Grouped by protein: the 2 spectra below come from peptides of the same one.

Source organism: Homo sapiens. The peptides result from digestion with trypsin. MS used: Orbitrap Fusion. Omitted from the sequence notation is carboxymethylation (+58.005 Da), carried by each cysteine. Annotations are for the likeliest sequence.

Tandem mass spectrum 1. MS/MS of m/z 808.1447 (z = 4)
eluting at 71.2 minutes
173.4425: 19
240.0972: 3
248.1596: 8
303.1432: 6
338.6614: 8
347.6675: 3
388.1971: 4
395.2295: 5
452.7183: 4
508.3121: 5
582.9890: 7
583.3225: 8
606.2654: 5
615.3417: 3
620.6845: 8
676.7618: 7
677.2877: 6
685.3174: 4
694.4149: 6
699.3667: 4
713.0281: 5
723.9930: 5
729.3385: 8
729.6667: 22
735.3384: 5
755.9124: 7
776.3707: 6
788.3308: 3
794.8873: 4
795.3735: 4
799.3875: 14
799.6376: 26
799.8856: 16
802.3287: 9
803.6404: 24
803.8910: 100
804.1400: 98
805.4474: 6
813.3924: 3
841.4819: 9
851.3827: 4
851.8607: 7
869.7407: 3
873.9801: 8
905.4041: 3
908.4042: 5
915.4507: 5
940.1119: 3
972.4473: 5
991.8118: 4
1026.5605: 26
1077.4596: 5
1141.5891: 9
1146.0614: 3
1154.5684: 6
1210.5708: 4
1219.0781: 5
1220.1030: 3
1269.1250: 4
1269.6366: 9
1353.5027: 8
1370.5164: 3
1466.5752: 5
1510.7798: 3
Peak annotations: 248.1596 is y2 +TK, 395.2295 is y3 +F, 508.3121 is y4 +L, 694.4149 is y6 +SV, 841.4819 is y7 +F, 1026.5605 is y9 +GQ, 1141.5891 is y10 +D, 1269.6366 is y11 +Q, 699.3667 is y12++ +K, 755.9124 is y13++ +L, 805.4474 is y14++ +V, 873.9801 is y15++ +H, 582.9890 is y15+++, 620.6845 is y16+++ +I, 1154.5684 is y20++, 1219.0781 is y21++ +E, 915.4507 is y24+++ +HAV, 991.8118 is y26+++ +TQ, 347.6675 is b6++, 1370.5164 is b12, 735.3384 is b19+++, 1146.0614 is y20-NH3++, 1210.5708 is y21-NH3++, 240.0972 is b2-NH3, 606.2654 is b5-NH3, 303.1432 is b5-H2O++, 338.6614 is b6-H2O++, 776.3707 is b7-NH3, 388.1971 is b7-H2O++, 905.4041 is b8-NH3, 452.7183 is b8-H2O++, 1077.4596 is b10-NH3, 1353.5027 is b12-NH3, 676.7618 is b12-H2O++, 1466.5752 is b13-NH3, 802.3287 is b14-NH3++, 851.8607 is b15-NH3++, 908.4042 is b16-NH3++, 972.4473 is b17-NH3++, 803.6404 is p-H2O++++, 803.8910 is p-NH3++++, 583.3225 is y15+++ iso1, 804.1400 is p-NH3++++ iso1
Proposed peptide: QQTQHAVEGDCDIHVLKQDGQFSVLFTK
Est. probability: 99%

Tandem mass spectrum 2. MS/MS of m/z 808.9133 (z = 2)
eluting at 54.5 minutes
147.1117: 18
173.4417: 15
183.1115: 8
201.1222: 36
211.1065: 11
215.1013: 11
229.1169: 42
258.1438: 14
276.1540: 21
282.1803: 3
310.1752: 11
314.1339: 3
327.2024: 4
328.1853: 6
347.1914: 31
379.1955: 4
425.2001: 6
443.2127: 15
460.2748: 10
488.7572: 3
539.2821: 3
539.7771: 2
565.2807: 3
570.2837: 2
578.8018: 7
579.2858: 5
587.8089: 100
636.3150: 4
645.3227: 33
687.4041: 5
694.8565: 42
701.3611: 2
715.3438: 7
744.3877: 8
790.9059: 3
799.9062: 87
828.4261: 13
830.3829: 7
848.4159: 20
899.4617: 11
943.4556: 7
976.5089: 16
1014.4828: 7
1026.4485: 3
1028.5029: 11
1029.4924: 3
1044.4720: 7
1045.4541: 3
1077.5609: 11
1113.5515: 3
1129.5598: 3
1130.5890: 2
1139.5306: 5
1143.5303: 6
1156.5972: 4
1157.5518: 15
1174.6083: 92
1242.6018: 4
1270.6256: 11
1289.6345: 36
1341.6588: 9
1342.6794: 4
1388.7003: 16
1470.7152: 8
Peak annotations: 147.1117 is y1 +K, 276.1540 is y2 +E, 347.1914 is y3 +A, 460.2748 is y4 +L, 687.4041 is y6 +NL, 848.4159 is y7 +C, 976.5089 is y8 +K, 488.7572 is y8++, 1077.5609 is y9 +T, 539.2821 is y9++, 1174.6083 is y10 +P, 587.8089 is y10++, 1289.6345 is y11 +D, 645.3227 is y11++, 1388.7003 is y12 +V, 694.8565 is y12++, 744.3877 is y13++ +V, 229.1169 is b2 +EV, 328.1853 is b3 +V, 443.2127 is b4 +D, 1044.4720 is b9, 1157.5518 is b10 +L, 1270.6256 is b11 +L, 1341.6588 is b12 +A, 1470.7152 is b13 +E, 258.1438 is y2-H2O, 1156.5972 is y10-H2O, 578.8018 is y10-H2O++, 636.3150 is y11-H2O++, 211.1065 is b2-H2O, 310.1752 is b3-H2O, 425.2001 is b4-H2O, 1026.4485 is b9-H2O, 1139.5306 is b10-H2O, 201.1222 is a2, 799.9062 is p-H2O++, 215.1013 is int. VD, 314.1339 is int. DPT, 327.2024 is int. PTK, 715.3438 is int. PTKCNL
Proposed peptide: EVVDPTKCNLLAEK
Est. probability: 99%

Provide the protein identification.
Alpha-2-HS-glycoprotein (AHSG, P12763, Bos taurus).

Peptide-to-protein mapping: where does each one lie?
QQTQHAVEGDCDIHVLKQDGQFSVLFTK (104-131), EVVDPTKCNLLAEK (212-225).

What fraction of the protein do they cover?
The protein has 359 residues and they cover 42 of them (12%).